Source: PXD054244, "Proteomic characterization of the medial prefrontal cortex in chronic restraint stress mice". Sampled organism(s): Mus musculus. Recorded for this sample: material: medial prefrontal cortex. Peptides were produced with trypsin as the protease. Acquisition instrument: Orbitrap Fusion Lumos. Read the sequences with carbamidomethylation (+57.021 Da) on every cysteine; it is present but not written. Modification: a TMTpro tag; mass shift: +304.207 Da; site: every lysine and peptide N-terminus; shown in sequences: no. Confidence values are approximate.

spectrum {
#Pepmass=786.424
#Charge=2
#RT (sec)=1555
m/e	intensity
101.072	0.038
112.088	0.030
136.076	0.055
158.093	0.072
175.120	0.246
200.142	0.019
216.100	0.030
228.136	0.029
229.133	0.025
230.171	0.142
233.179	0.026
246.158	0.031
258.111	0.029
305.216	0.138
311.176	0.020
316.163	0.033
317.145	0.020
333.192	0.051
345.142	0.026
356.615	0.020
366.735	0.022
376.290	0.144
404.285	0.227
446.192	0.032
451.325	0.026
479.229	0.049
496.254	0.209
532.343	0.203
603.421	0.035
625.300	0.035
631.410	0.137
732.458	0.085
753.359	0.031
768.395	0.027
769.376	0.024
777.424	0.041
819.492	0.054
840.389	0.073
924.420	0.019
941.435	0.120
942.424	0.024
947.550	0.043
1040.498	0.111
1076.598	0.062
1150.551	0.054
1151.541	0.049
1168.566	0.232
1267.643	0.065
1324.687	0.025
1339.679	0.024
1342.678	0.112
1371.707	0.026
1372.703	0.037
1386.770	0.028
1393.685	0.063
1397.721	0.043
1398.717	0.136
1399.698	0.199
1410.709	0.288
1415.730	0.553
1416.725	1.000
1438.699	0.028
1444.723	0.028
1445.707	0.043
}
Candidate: VQVTSQEYSAR
ID confidence: very high, 99%
Chemical formula: C61[13C]7H111N17[15N]2O23
Theoretical neutral mass: 1570.8276 Da
Share of listed intensity explained: 50%
Bond coverage: 10 of 10
Source protein: Contactin-1 (Cntn1, P12960)
Protein positions: 859-869
Species: Mus musculus
Order not shown by the fragments: none
Interpreted peaks: 101.072 = Q immonium; 112.088 = R-NH3 immonium; 136.076 = Y immonium; 158.093 = y1-NH3; 175.120 = y1; 200.142 = internal-QV-CO; 216.100 = internal-SQ; 228.136 = internal-QV; 229.133 = y2-NH3; 246.158 = y2; 258.111 = internal-QE; 305.216 = intact tag; 316.163 = y3-NH3; 317.145 = internal-TSQ; 333.192 = y3; 345.142 = internal-SQE; 376.290 = a1; 404.285 = b1; 446.192 = internal-TSQE; 479.229 = y4-NH3; 496.254 = y4; 532.343 = b2; 603.421 = a3; 625.300 = y5; 631.410 = b3; 732.458 = b4; 753.359 = y6; 777.424 = parent-H2O^2; 819.492 = b5; 840.389 = y7; 924.420 = y8-NH3; 941.435 = y8; 947.550 = b6; 1040.498 = y9; 1076.598 = b7; 1150.551 = y10-H2O; 1151.541 = y10-NH3; 1168.566 = y10; 1397.721 = b10